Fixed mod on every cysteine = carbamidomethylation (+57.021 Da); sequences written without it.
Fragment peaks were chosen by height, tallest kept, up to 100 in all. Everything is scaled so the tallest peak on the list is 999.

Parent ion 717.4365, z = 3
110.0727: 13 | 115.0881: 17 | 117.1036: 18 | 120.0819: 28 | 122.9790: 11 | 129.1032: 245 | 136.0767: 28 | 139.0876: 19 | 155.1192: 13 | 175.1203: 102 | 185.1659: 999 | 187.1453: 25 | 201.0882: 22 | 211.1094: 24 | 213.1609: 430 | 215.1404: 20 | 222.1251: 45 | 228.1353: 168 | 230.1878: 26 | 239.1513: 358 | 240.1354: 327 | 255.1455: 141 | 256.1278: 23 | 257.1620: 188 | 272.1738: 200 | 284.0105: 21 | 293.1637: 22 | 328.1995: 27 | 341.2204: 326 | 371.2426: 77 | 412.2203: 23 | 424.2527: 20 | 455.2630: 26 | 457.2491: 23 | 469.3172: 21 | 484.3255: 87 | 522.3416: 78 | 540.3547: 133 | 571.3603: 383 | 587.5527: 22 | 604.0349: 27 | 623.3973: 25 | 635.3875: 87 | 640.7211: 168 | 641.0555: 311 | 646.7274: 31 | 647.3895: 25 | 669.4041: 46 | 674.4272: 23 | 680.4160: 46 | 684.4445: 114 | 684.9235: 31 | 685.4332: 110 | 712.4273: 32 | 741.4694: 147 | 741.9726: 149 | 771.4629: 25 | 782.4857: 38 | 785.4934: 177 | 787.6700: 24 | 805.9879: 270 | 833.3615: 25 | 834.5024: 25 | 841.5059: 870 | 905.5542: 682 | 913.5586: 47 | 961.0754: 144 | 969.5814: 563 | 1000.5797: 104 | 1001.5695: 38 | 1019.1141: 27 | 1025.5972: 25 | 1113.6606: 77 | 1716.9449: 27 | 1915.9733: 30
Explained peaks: y1 +R at 175.12 | y2 +P at 272.17 | y3 +V at 371.24 | y4 +L at 484.33 | y5 +S at 571.36 | y6 +L at 684.44 | y7 +T at 785.49 | y8 +Q at 913.56 | y9 +S at 1000.58 | y10 +L at 1113.66 | y11 2+ +R at 635.39 | y12 2+ +V at 684.92 | y13 2+ +L at 741.47 | y14 2+ +E at 805.99 | y15 2+ +A at 841.51 | y16 2+ +K at 905.55 | y16 3+ at 604.03 | y17 2+ +Q at 969.58 | y17 3+ at 646.73 | y18 2+ +V at 1019.11 | b2 +LV at 213.16 | b3 +Q at 341.22 | b4 +K at 469.32 | b5 +A at 540.35 | b6 +E at 669.40 | b7 +L at 782.49 | y2-NH3 at 255.15 | y17-NH3 2+ at 961.08 | b5-H2O at 522.34 | a2 at 185.17 | internal TL-CO at 187.15 | internal AE at 201.09 | internal TL at 215.14 | internal VQ at 228.14 | internal QK at 257.16 | internal QKA at 328.20 | y13 2+ M+1 at 741.97
Best candidate: LVQKAELVRLSQTLSLVPR
Est. probability: 99%
PTMs: none | Molecular formula: C96H172N28O27 | Theoretical neutral mass: 2149.2947 Da | Precursor error: -3.3 ppm | Source protein: Galactosylgalactosylxylosylprotein 3-beta-glucuronosyltransferase 3 (B3GAT3, O94766) | Neutral mass: 2149.288 Da | Order not fixed by the main ion series: none

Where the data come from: Sample from Homo sapiens. The enzyme used for digestion was trypsin. Precursor fragmentation: HCD.